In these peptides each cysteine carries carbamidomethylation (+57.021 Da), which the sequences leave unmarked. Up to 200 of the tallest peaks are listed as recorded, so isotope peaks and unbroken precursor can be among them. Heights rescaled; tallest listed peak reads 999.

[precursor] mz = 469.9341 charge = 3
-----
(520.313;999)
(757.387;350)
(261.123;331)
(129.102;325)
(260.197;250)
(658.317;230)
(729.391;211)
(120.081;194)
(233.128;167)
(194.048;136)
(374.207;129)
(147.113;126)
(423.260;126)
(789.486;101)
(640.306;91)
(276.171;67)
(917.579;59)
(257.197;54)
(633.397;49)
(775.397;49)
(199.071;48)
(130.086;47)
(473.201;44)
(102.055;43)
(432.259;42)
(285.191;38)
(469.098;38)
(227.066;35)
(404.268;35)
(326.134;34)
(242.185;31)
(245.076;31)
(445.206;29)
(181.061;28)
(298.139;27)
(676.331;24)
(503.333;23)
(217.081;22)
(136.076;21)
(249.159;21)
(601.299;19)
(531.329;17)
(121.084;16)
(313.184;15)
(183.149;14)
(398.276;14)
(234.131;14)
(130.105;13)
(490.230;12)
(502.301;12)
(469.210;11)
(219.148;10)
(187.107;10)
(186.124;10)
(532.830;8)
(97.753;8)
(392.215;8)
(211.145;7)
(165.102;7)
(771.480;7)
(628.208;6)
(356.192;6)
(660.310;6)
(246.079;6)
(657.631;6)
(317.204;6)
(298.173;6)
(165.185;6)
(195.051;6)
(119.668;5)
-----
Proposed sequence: EDVFKGVIPYLK (0.99)
Formula: C68H106N14O18; Monoisotopic mass: 1406.7810 Da; Precursor mass error: -0.3 ppm; Explained intensity: 82%; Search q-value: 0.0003; From protein: Tetratricopeptide repeat-containing protein (SAMN05444388_105333, A0A1M5PDG3); Position in protein: 375-386; Order taken from the database: E1-D2
Ions assigned: 147.113 [y1], 260.197 [y2], 423.260 [y3], 520.313 [y4], 633.397 [y5], 317.204 [y5²⁺], 789.486 [y7], 917.579 [y8], 532.830 [y9²⁺], 245.076 [b2], 676.331 [b6], 775.397 [b7], 129.102 [y1-H2O], 130.086 [y1-NH3], 242.185 [y2-H2O], 502.301 [y4-H2O], 227.066 [b2-H2O], 326.134 [b3-H2O], 473.201 [b4-H2O], 601.299 [b5-H2O], 658.317 [b6-H2O], 757.387 [b7-H2O], 102.055 [a1], 217.081 [a2], 183.149 [internal IP-CO], 186.124 [internal KG], 211.145 [internal IP], 233.128 [internal PY-CO], 261.123 [internal PY], 276.171 [internal FK], 285.191 [internal KGV], 374.207 [internal IPY], 398.276 [internal KGVI], 432.259 [internal VFKG], 120.081 [immonium F], 136.076 [immonium Y], 121.084 [immonium F iso1], 130.105 [y1-H2O iso1], 234.131 [internal PY-CO iso1], 246.079 [b2 iso1]

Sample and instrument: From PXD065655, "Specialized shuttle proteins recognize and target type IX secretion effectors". The material is from Flavobacterium johnsoniae. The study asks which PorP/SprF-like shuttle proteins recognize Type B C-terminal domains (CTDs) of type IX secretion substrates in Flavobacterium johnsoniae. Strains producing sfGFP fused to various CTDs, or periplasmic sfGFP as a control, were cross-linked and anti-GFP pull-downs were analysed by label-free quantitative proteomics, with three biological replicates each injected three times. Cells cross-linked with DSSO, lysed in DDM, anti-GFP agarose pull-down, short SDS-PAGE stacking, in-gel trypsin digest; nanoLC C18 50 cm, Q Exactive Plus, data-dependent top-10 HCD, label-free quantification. Recorded for this sample: strain: CJ1827 (streptomycin-resistant derivative of ATCC 17061); material: cell lysate; medium: Casitone Yeast Extract (CYE); extract: anti-GFP co-immunoprecipitation after DSSO cross-linking. enzyme=trypsin. Which instrument? Q Exactive Plus. Fragment peaks have been charge-reduced to 1+ wherever their charge could be determined.